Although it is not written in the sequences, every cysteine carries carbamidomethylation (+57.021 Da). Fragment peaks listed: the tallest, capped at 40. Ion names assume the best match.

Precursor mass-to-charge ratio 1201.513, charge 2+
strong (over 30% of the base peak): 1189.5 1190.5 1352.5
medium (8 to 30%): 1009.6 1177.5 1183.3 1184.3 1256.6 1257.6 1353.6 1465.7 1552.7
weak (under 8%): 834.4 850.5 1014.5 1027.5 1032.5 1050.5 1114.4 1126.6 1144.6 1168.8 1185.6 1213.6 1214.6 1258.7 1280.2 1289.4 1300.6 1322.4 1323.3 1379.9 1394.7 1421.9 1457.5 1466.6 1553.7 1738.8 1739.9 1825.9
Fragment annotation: 1189.5: y9, 1352.5: y10, 1190.5: y9 M+1, 1552.7: y12, 1353.6: y10 M+1, 1465.7: y11, 1553.7: y12 M+1, 1032.5: b10-H2O, 1738.8: y13, 834.4: y6, 1825.9: y14, 1213.6: b11, 1185.6: a11, 1050.5: b10, 1466.6: y11 M+1, 1739.9: y13 M+1, 850.5: b8
What it could be:
1) VSDGAFSWSLYPEEYMYDSR [0.90]
Modifications: none; Theoretical neutral mass: 2401.0209 Da; Bonds covered: 7 of 19; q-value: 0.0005; Residues whose order the peaks leave open: V1-F6, P12-E14, Y15-R20

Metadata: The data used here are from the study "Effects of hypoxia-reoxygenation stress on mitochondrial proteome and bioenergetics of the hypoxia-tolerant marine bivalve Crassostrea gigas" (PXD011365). Species of origin: Magallana gigas. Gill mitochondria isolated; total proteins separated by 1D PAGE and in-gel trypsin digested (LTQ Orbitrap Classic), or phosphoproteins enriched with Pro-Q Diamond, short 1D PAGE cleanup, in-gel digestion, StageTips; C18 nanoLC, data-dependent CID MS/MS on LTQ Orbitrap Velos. Conditions of this sample: material: gill mitochondria; extract: phosphoprotein-enriched mitochondrial proteins. Proteolysis: trypsin. Expect fragment mass errors of up to 0.5 m/z.